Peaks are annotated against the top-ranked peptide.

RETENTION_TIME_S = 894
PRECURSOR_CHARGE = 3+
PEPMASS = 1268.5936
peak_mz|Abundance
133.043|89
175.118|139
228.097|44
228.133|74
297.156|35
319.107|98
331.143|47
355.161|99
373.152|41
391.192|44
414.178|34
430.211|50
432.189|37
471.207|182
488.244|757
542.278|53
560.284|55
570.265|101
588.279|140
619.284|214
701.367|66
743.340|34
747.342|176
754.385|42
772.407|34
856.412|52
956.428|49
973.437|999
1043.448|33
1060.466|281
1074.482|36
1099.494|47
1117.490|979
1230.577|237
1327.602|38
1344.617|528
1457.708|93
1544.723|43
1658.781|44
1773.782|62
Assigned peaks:
- y1 +R, 175.118
- y3 +SE, 391.192
- y4 +P, 488.244
- y5 +M, 619.284
- y6 +Q, 747.342
- y8 +PE, 973.437
- y9 +S, 1060.466
- y10 +G, 1117.490
- y11 +L, 1230.577
- y12 +N, 1344.617
- y13 +I, 1457.708
- y14 +S, 1544.723
- y15 +N, 1658.781
- y16 +D, 1773.782
- b3 +SAC(+57.02), 319.107
- b4 +L, 432.189
- b6 +GV, 588.279
- b7 +L, 701.367
- b8 +A, 772.407
- y9-17, 1043.448
- y12-17, 1327.602
- b4-18, 414.178
- b6-18, 570.265
- b8-18, 754.385
- a6, 560.284
- internal IN, 228.133
- internal C(+57.02)LG, 331.143
- internal PEQ, 355.161
- internal C(+57.02)LGV, 430.211
- imm. C(cam), 133.043
ID: SAC(+57.02)LGVLADC(+57.02)GSSINGVAVGAADNSINLGSPEQMPSER (prob. 50%); SAC(+57.02)LGVIADC(+57.02)GSSINGVAVGAADNSINLGSPEQMPSER (prob. 50%)

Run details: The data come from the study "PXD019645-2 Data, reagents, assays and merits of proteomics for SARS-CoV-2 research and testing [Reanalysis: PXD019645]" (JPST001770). The digest was prepared with trypsin. MS instrument: Orbitrap Fusion Lumos.